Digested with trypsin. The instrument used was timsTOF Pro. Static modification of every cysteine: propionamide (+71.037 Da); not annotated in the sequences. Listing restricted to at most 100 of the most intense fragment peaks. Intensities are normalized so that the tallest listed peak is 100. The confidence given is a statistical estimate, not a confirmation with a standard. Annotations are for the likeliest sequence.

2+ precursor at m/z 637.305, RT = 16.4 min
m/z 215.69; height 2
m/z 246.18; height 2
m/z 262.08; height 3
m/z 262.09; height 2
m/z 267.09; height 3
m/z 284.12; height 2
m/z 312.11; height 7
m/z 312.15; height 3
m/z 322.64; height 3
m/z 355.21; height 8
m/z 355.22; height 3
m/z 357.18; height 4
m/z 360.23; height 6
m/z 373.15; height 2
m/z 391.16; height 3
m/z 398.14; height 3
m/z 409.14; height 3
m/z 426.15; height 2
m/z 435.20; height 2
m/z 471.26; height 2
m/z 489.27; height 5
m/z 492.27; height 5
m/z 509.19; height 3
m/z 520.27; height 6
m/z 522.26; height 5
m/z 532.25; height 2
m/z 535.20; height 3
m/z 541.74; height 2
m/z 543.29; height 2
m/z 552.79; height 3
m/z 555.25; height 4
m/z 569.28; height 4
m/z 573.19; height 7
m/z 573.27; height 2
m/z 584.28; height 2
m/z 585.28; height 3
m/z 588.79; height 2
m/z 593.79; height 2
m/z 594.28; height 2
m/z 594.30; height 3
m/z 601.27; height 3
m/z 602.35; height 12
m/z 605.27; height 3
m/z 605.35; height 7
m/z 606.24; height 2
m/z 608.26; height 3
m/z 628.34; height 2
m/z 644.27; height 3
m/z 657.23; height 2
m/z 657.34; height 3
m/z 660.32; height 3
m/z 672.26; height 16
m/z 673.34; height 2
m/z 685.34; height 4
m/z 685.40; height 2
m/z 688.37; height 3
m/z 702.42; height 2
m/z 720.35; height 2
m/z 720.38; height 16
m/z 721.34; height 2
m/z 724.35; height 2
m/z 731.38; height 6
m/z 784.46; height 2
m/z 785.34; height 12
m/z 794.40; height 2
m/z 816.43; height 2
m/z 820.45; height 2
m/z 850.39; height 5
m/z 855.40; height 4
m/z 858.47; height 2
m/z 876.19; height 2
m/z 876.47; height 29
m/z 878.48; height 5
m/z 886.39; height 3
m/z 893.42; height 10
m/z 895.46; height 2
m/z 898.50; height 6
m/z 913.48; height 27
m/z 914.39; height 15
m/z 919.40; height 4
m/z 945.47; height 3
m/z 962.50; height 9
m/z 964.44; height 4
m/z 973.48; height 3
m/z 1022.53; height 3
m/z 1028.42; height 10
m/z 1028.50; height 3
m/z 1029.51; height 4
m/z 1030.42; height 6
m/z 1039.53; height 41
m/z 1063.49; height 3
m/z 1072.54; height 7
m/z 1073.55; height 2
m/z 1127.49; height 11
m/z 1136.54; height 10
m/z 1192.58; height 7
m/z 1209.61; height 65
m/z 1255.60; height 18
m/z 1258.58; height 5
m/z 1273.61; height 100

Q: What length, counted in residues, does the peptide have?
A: It has 10 residues.

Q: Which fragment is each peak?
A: 246.18 = y2; 312.11 = b2; 357.18 = internal LEN; 360.23 = y3; 426.15 = b3; 471.26 = y4-H2O; 489.27 = y4; 509.19 = b4-CH4SO; 535.20 = internal CNM[Oxidation]V; 555.25 = b9-H2O++; 573.19 = b4; 602.35 = y5; 608.26 = b5-CH4SO; 644.27 = a5; 672.26 = b5; 721.34 = b6-CH4SO; 785.34 = b6; 850.39 = b7-CH4SO; 886.39 = a7; 898.50 = y8-CH4SO; 914.39 = b7; 945.47 = y8-NH3; 962.50 = y8; 1028.42 = b8; 1063.49 = b9-CH4SO; 1127.49 = b9; 1136.54 = y9; 1273.61 = precursor

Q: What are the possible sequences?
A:
  HCNM[Oxidation]VLENVK (high, 99%)